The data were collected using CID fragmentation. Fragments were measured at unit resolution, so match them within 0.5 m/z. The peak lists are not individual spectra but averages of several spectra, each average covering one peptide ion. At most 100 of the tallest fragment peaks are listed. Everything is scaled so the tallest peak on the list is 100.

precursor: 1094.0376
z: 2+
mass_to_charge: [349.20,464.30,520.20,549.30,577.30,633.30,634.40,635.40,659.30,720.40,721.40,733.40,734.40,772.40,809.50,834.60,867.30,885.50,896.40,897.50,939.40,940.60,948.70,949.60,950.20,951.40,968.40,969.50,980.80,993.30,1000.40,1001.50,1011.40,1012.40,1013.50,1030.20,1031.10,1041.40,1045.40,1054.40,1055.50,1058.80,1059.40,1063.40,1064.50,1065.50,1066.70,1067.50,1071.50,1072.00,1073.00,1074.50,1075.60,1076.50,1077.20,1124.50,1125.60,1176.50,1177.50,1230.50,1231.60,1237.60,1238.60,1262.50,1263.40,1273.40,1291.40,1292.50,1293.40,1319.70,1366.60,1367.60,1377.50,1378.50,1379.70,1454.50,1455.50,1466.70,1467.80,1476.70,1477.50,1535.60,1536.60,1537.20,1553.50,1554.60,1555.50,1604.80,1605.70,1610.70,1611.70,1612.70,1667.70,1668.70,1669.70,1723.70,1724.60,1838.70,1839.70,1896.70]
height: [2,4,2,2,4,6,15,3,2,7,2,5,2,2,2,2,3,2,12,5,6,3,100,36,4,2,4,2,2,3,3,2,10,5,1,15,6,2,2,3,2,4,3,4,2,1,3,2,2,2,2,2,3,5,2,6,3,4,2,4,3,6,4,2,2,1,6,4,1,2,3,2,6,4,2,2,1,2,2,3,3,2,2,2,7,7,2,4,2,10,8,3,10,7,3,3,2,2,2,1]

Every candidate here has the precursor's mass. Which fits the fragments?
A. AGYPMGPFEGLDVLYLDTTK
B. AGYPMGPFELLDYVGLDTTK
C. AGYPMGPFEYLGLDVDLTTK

Option B, AGYPMGPFELLDYVGLDTTK.

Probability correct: 0.99
Matched peaks: 464.30 [y4], 520.20 [b5], 634.40 [y6], 635.40 [y6 isotope], 733.40 [y7], 734.40 [y7 isotope], 896.40 [y8], 897.50 [y8 isotope], 948.70 [y17^2], 950.20 [b9], 1011.40 [y9], 1012.40 [y9 isotope], 1030.20 [y18^2], 1063.40 [b10], 1064.50 [b10 isotope], 1124.50 [y10], 1125.60 [y10 isotope], 1176.50 [b11], 1177.50 [b11 isotope], 1237.60 [y11], 1238.60 [y11 isotope], 1291.40 [b12], 1292.50 [b12 isotope], 1366.60 [y12], 1367.60 [y12 isotope], 1454.50 [b13], 1455.50 [b13 isotope], 1535.60 [b14-H2O], 1536.60 [b14-H2O isotope], 1553.50 [b14], 1554.60 [b14 isotope], 1610.70 [y14 or b15], 1667.70 [y15], 1668.70 [y15 isotope], 1723.70 [b16], 1724.60 [b16 isotope]